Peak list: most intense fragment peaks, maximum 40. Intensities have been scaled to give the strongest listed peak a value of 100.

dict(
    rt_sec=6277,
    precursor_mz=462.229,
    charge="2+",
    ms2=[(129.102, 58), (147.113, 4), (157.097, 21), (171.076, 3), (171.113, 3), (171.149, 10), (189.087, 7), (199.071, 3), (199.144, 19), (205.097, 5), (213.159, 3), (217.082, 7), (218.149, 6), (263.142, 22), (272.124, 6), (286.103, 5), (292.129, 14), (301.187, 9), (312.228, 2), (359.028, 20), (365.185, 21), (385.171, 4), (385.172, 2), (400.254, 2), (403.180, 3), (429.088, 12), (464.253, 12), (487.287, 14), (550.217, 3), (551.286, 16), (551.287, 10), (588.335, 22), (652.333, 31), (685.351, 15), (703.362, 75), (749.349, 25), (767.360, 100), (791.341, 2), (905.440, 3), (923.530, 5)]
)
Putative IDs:
1. GVDTSVM(ox)AK (prob. 99%)
Chemical formula: C37H66N10O15S
Calculated mass: 922.4430 Da
Cleavages seen: 7 of 8
Order taken from the database: G1-V2
Peaks accounted for: 129.102 (a2+), 147.113 (y1+), 157.097 (b2+), 171.076 (int. TS-H2O), 189.087 (int. TS), 199.071 (int. DT-H2O), 217.082 (int. DT), 218.149 (y2+), 272.124 (b3+), 301.187 (y3-CH4SO+), 365.185 (y3+), 400.254 (y4-CH4SO+), 403.180 (int. VDTS), 464.253 (y4+), 487.287 (y5-CH4SO+), 551.286 (y5+), 588.335 (y6-CH4SO+), 652.333 (y6+), 703.362 (y7-CH4SO+), 749.349 (y7-H2O+), 767.360 (y7+)

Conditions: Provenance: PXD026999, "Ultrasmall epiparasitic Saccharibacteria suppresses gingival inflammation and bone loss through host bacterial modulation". The sample was taken from Schaalia odontolytica. Proteolysis: trypsin. Acquisition instrument: Orbitrap Fusion.